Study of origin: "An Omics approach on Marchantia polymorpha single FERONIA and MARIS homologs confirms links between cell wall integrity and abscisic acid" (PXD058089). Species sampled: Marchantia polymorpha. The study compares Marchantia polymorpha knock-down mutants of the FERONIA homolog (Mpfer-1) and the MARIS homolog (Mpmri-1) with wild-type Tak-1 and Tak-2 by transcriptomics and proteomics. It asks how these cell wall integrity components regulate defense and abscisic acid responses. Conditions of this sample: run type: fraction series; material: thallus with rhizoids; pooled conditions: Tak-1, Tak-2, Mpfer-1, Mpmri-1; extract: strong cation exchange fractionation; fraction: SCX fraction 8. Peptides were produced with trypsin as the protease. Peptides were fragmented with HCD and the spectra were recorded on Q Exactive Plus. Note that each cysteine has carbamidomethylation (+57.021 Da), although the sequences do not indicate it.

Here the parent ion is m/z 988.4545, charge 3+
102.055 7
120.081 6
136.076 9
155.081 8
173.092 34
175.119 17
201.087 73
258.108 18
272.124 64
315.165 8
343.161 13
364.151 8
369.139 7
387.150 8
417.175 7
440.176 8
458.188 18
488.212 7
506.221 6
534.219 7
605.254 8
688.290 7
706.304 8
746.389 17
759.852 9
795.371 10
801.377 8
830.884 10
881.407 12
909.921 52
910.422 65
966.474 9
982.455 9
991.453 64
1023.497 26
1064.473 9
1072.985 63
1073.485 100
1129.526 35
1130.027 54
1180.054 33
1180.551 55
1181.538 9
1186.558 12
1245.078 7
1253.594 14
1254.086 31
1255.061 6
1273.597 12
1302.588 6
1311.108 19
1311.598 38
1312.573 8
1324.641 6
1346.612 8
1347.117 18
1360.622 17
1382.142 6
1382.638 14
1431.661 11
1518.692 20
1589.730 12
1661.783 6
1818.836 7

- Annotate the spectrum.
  [(102.055, "immonium E"), (120.081, "immonium F"), (136.076, "immonium Y"), (173.092, "a2+"), (175.119, "y1+"), (201.087, "b2+"), (258.108, "int AAD"), (272.124, "b3+"), (315.165, "a4+"), (343.161, "b4+"), (364.151, "int DFT"), (387.150, "int EAAD"), (440.176, "b5-H2O+"), (458.188, "b5+"), (605.254, "b6+"), (688.290, "b7-H2O+"), (706.304, "b7+"), (746.389, "y7+"), (759.852, "y15++"), (795.371, "y16++"), (801.377, "b8-H2O+"), (830.884, "y17++"), (881.407, "y18++"), (909.921, "y19++"), (910.422, "y19++ M+1"), (966.474, "y9+"), (982.455, "b9+"), (991.453, "y20++"), (1023.497, "y10+"), (1064.473, "y21-NH3++"), (1072.985, "y21++"), (1073.485, "y21++ M+1"), (1129.526, "y22++"), (1130.027, "y22++ M+1"), (1180.054, "y23++"), (1180.551, "y23++ M+1"), (1186.558, "y11+"), (1245.078, "y24-NH3++"), (1253.594, "y24++"), (1254.086, "y24++ M+1"), (1273.597, "y12+"), (1302.588, "y25-NH3++"), (1311.108, "y25++"), (1346.612, "y26++"), (1347.117, "y26++ M+1"), (1360.622, "y13+"), (1382.142, "y27++"), (1382.638, "y27++ M+1"), (1431.661, "y14+"), (1518.692, "y15+"), (1589.730, "y16+"), (1818.836, "y19+")]

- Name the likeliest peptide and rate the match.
  AEAADFTLYYGTAASASSYGGYGGNTNKR (prob. 99%)

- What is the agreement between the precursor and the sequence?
  Theoretical m/z 988.4529; mass error +1.6 ppm.

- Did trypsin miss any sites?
  The sequence shows 1: after K28.